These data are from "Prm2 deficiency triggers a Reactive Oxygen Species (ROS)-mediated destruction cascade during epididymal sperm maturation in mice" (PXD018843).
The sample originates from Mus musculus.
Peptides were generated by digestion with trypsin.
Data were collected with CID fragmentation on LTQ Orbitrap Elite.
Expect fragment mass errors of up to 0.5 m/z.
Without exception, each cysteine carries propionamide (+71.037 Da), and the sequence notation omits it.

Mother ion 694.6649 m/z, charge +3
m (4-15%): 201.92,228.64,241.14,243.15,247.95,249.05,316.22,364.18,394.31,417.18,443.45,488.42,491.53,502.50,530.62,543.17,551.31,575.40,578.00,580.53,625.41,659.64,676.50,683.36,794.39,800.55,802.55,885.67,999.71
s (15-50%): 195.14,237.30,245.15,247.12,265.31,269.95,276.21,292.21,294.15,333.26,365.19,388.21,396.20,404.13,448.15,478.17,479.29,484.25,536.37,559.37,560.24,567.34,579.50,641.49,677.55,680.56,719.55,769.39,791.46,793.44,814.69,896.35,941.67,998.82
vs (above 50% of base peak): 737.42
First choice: HGVPSSNNYQGGFGTTLM[+15.9949]AK
How sure: almost certain
Formula: C89H136N26O30S
Precursor error: +4.4 ppm
Explained intensity: 33%
Bonds covered: 8 of 19
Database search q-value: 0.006
Organism: Mus musculus
Precursor neutral mass: 2080.973 Da
Peptide ends: one end was not made by the enzyme
Residues whose order the peaks leave open: H1-G2, P4-N8, Y9-G11, G12-F13, T16-L17, M18-K20
Ion assignments:
y3 +M[+15.9949]AK: 365.19
y5 +TL: 579.50
y6 +T: 680.56
y7 +G: 737.42
y9 +GF: 941.67
b2 +HG: 195.14
b3 +V: 294.15
b8: 793.44
b3-H2O: 276.21
b5 or y4: 478.17
y5 isotope: 580.53
b8 isotope: 794.39